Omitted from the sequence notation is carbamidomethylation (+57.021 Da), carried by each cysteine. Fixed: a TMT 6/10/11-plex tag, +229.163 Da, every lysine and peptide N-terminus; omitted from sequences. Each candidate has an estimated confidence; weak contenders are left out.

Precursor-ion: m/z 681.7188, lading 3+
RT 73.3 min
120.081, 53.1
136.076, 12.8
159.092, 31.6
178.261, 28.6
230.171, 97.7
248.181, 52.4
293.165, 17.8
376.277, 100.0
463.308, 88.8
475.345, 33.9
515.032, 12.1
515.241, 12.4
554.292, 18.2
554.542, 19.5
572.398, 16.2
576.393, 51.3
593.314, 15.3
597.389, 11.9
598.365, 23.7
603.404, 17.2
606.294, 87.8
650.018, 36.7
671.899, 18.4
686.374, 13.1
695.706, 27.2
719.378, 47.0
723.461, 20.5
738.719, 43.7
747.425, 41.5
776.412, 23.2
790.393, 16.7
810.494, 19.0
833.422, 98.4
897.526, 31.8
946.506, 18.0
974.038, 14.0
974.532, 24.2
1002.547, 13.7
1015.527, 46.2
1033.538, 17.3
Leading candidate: SSSDLNLSISSFLSK
Estimated confidence: 0.99
Modified residues: only the fixed ones | Chemical formula: C84[13C]8H153N19[15N]2O30 | Theoretical neutral mass: 2042.1301 Da | Intensity explained: 57% | Cleavages seen: 11 of 14 | Measured neutral mass: 2042.135 Da | Stretches of unproven order: S1-D4
Assignments:
376.277 y1
833.422 b6
230.171 whole tag
463.308 y2
606.294 b4
120.081 F immonium
576.393 y3
719.378 b5
1015.527 b8-18
897.526 y6
723.461 y4
810.494 y5
946.506 b7
1033.538 b8

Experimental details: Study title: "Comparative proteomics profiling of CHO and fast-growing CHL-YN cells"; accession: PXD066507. This one is from Cricetulus griseus. Experimental condition: tmt channels: CHO-K1-IgG cells, CHL-YN-IgG cells, lung tissue (triplicates); fraction: 24. Digestion of the proteins employed trypsin. Note that the data were acquired on Orbitrap Fusion Lumos with HCD fragmentation.